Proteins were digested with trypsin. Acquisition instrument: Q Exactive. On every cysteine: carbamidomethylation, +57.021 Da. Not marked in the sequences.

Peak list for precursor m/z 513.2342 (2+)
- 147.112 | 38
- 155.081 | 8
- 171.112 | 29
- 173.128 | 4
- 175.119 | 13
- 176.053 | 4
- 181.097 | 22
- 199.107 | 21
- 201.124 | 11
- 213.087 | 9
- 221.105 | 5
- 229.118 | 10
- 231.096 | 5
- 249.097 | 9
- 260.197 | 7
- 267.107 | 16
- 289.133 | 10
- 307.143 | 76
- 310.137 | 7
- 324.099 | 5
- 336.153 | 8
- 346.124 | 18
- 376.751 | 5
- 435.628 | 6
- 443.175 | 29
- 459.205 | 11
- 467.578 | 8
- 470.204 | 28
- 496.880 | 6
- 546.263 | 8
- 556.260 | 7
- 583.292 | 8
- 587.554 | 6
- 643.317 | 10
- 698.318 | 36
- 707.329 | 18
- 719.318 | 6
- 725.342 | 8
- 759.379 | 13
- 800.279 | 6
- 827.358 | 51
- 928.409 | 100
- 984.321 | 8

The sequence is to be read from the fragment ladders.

Taking the precursor at m/z 513.2342 with its charge of 2+, we get a neutral mass of 1024.454 Da.

y series from the C-terminal end, starting value H2O + H+ (19.018):
y1 147.112: +128.094 = K
y2 307.143: +160.031 = C(+57.02)
y3 470.204: +163.061 = Y
y4 583.292: +113.088 = L/I
y5 698.318: +115.026 = D
y6 827.358: +129.040 = E
y7 928.409: +101.051 = T
Gap between the last y ion and the whole peptide (MH+): 97.05 = P

The b ladder begins at 1.007 (a proton) and is read from the N-terminus:
b2 199.107: +198.100 = maybe P + T; order not shown
b4 443.175: +244.068 = maybe D + E; order not shown
b5 556.260: +113.085 = L/I
b6 719.318: +163.058 = Y
Gap between the last b ion and the whole peptide (MH+, less water): 288.13 = maybe C(+57.02) + K; order not shown

Calculated mass 1024.454 Da; matched peptide PTEDLYCK. The masses do not tell L from I, so that choice is not read from the ladders.

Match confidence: very strong
Peak labels: 928.409 (y7), 307.143 (y2), 827.358 (y6), 147.112 (y1), 698.318 (y5), 171.112 (a2), 443.175 (b4), 470.204 (y3), 181.097 (b2-H2O), 199.107 (b2), 346.124 (internal TED), 201.124 (internal DL-CO), 459.205 (internal TEDL), 289.133 (y2-H2O), 229.118 (internal DL), 213.087 (internal TE-H2O), 583.292 (y4), 556.260 (b5), 310.137 (b3-H2O), 719.318 (b6), 324.099 (internal YC), 231.096 (internal TE)